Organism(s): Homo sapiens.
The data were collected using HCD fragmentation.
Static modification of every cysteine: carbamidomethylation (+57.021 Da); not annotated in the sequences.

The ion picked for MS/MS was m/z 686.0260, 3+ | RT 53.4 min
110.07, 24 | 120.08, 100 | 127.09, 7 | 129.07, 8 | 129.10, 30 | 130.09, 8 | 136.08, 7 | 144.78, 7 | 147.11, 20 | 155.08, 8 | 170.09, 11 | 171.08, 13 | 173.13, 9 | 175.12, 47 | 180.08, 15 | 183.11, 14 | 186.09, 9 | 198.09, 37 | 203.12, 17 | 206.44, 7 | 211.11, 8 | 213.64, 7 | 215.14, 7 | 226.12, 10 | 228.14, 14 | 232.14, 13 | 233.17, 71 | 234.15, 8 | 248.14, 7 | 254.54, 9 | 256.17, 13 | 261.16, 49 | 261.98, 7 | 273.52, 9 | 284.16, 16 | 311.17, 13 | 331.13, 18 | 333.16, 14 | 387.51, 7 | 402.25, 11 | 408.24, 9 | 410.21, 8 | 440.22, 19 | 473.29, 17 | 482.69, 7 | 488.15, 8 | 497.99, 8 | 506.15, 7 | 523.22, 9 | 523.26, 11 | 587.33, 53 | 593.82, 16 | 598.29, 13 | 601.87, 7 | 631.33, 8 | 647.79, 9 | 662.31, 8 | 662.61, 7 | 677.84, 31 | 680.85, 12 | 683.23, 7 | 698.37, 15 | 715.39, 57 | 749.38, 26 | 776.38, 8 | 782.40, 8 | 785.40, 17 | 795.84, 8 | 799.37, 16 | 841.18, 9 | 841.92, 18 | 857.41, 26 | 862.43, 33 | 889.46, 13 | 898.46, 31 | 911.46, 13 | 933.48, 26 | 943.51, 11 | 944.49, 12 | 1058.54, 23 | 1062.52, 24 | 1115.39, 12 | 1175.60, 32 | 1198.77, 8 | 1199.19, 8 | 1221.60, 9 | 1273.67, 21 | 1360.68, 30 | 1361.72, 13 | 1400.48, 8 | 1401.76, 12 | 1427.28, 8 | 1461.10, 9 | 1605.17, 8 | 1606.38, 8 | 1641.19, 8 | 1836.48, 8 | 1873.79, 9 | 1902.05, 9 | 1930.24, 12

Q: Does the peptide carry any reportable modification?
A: The answer is no.

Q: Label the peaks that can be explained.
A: 175.12 (y1 +R); 402.25 (y3 +VQ); 473.29 (y4 +A); 587.33 (y5 +N); 715.39 (y6 +Q); 943.51 (y8 +EV); 1058.54 (y9 +D); 593.82 (y10^2+ +K); 1273.67 (y11 +S); 1360.68 (y12 +S); 680.85 (y12^2+); 749.38 (y13^2+ +H); 841.92 (y15^2+ +NA); 898.46 (y16^2+ +L); 261.16 (b2 +FL); 698.37 (y6-17); 776.38 (y14-17^2+); 889.46 (y16-18^2+); 233.17 (a2); 186.09 (NA internal); 228.14 (LN internal); 110.07 (imm H); 120.08 (imm F)

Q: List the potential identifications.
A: FLLNAHSSKDEVQNAVQR
Match confidence: 99%
Other possibilities: nothing close

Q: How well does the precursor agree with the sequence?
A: Since the calculated m/z is 686.0239, the error works out to +3.1 ppm.

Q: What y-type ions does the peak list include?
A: y1, y3, y4, y5, y6, y8, y9, y10, y11, y12, y13, y15 and y16.

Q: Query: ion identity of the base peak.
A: The annotation at m/z 120.08 is imm F, which stands for the immonium ion of phenylalanine.